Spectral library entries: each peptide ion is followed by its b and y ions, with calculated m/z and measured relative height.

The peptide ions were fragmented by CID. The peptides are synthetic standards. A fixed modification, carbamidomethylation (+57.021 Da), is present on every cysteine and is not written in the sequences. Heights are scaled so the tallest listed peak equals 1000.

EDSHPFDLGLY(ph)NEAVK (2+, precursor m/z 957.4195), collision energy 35
317.218:20 y3;446.261:20 y4
469.168:80 b4;471.204:20 b8²⁺
487.223:10 y8²⁺;556.256:10 b10²⁺
560.304:70 y5;566.221:20 b5
674.813:30 y11²⁺;677.771:20 b11²⁺
713.289:50 b6;723.339:110 y12²⁺
734.793:20 b12²⁺;791.869:70 y13²⁺
799.314:50 b13²⁺;803.333:180 y6
828.316:150 b7;834.833:50 b14²⁺
835.385:1000 y14²⁺;884.367:110 b15²⁺
892.898:40 y15²⁺;916.418:110 y7
941.400:220 b8;973.439:320 y8
998.421:50 b9;1086.523:390 y9
1111.505:50 b10;1201.550:120 y10
1348.618:80 y11;1354.535:20 b11
1445.671:580 y12;1597.621:20 b13
1668.658:10 b14;1669.762:30 y14
1767.726:60 b15

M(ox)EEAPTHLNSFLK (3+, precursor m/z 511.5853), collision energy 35
260.197:19 y2;277.085:132 b2
406.128:113 b3;407.265:57 y3
429.745:57 y7²⁺;463.208:76 b8²⁺
477.165:19 b4;480.269:113 y8²⁺
494.297:132 y4;520.229:19 b9²⁺
528.795:377 y9²⁺;563.745:19 b10²⁺
564.314:453 y10²⁺;608.340:113 y5
628.835:1000 y11²⁺;637.280:19 b11²⁺
675.265:57 b6;693.357:132 y12²⁺
721.424:113 y6

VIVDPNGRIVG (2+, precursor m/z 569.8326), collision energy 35
175.108:20 y2;213.160:190 b2
288.192:10 y3;312.228:70 b3
356.709:110 y7²⁺;414.222:30 y8²⁺
426.240:60 b8²⁺;427.255:160 b4
444.293:10 y4;463.756:230 y9²⁺
482.782:450 b9²⁺;501.314:30 y5
520.298:40 y10²⁺;524.308:70 b5
532.317:1000 b10²⁺;615.357:20 y6
638.351:20 b6;695.372:10 b7
712.410:380 y7;827.437:280 y8
851.473:50 b8;926.505:360 y9
964.557:210 b9